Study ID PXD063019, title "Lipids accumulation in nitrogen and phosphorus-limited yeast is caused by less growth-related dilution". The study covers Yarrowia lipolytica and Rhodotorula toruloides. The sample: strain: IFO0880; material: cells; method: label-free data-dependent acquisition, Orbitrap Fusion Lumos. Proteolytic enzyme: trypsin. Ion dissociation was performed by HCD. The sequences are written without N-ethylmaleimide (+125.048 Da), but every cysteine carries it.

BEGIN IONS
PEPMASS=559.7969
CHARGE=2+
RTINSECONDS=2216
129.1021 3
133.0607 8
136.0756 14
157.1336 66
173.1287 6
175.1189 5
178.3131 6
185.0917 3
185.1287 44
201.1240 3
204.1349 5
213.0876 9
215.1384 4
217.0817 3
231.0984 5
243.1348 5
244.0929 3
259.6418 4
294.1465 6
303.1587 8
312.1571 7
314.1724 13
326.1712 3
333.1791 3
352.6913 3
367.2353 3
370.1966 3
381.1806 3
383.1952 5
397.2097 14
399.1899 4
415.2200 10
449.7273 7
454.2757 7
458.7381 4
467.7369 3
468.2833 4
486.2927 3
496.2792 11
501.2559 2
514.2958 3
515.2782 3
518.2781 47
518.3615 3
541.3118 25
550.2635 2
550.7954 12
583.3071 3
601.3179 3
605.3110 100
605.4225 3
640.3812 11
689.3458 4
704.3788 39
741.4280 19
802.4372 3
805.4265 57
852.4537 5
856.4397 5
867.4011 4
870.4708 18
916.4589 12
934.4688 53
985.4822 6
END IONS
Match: ALETVSPM(ox)VR (99%)
Modified residues: oxidation on M8 | Formula: C47H83N13O16S | Calculated mass: 1117.5801 Da | Precursor error: -0.8 ppm | Order not shown by the fragments: A1-L2, P7-V9
Peak identities: 157.13 a2, 173.13 int TV-CO, 175.12 y1, 185.09 int SP, 185.13 b2, 201.12 int TV, 213.09 int ET-H2O, 215.14 int LE-CO, 231.10 int ET, 243.13 int LE, 303.16 y5++, 314.17 b3, 352.69 y6++, 397.21 b4-H2O, 415.22 b4, 454.28 y4-CH4SO, 458.74 y8-H2O++, 467.74 y8++, 496.28 b5-H2O, 501.26 y4-NH3, 515.28 y9-H2O++, 518.28 y4, 541.31 y5-CH4SO, 550.80 parent-H2O++, 583.31 b6-H2O, 601.32 b6, 605.31 y5, 640.38 y6-CH4SO, 704.38 y6, 741.43 y7-CH4SO, 805.43 y7, 870.47 y8-CH4SO, 916.46 y8-H2O, 934.47 y8